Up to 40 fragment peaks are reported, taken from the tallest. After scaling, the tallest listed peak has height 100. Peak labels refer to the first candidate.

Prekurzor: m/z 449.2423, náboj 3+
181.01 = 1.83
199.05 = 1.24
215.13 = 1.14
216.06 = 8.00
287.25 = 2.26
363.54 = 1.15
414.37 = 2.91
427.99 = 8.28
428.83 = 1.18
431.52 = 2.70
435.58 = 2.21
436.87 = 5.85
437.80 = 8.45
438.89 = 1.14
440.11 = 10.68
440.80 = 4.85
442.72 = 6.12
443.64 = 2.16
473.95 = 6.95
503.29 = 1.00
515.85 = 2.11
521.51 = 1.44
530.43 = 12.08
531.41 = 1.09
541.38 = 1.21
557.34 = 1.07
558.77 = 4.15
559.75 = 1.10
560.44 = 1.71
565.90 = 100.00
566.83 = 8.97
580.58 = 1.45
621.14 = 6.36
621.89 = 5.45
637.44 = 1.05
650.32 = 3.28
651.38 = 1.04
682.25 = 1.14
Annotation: 473.95 -> y8++, 530.43 -> y9++, 565.90 -> y10++, 216.06 -> b2+, 287.25 -> b3+
Best candidate: SQAIATHDYIVK
Estimated confidence: very likely, 90%
Modified residues: none
Error: +1.0 ppm
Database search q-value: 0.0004
Residues the ladder does not order: S1-Q2, A5-K12

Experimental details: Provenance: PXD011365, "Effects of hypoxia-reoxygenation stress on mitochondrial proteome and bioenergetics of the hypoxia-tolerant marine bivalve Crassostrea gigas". Taxonomy: Magallana gigas. Sample details: material: gill mitochondria; extract: phosphoprotein-enriched mitochondrial proteins. Digestion: trypsin. Fragment masses are of low resolution, good to about 0.5 m/z.